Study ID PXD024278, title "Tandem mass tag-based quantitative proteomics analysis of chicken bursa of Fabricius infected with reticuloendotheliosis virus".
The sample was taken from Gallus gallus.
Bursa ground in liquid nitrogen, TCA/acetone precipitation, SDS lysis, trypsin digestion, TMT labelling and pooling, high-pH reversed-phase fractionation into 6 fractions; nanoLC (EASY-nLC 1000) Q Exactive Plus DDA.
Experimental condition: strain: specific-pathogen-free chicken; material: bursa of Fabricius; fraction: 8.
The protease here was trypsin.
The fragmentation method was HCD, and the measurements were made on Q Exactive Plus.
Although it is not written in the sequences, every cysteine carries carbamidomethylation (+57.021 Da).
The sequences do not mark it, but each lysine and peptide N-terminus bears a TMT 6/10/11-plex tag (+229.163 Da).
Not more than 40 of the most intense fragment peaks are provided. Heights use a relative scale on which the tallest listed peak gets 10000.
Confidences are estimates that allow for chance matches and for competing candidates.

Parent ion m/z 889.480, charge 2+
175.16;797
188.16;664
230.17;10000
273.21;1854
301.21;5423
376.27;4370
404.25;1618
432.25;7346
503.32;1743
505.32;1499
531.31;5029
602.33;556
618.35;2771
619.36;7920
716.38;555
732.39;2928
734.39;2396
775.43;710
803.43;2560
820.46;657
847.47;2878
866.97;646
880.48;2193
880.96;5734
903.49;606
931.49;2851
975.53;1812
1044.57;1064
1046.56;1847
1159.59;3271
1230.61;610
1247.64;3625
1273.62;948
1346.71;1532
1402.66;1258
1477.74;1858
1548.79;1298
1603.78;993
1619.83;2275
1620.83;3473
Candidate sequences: {"AMVSNAQLDNEK": 0.99}
Modifications: only the fixed ones; Matched intensity: 87%; Bonds covered: 11 of 11; Precursor neutral mass: 1776.945 Da; Residues whose order the peaks leave open: none
Ions assigned: 230.17 -> cleaved tag, 619.36 -> y3, 432.25 -> b2, 880.96 -> precursor-NH3++, 301.21 -> b1, 531.31 -> b3, 376.27 -> y1, 1247.64 -> y9, 1159.59 -> b9, 732.39 -> b5, 847.47 -> y5, 931.49 -> b7, 618.35 -> b4, 803.43 -> b6, 734.39 -> y4, 880.48 -> precursor-H2O++, 1477.74 -> y11, 273.21 -> a1, 1046.56 -> y7, 975.53 -> y6, 503.32 -> a3, 404.25 -> a2, 1346.71 -> y10, 505.32 -> y2, 1044.57 -> b8, 775.43 -> a6, 1230.61 -> y9-NH3, 903.49 -> a7, 602.33 -> y3-NH3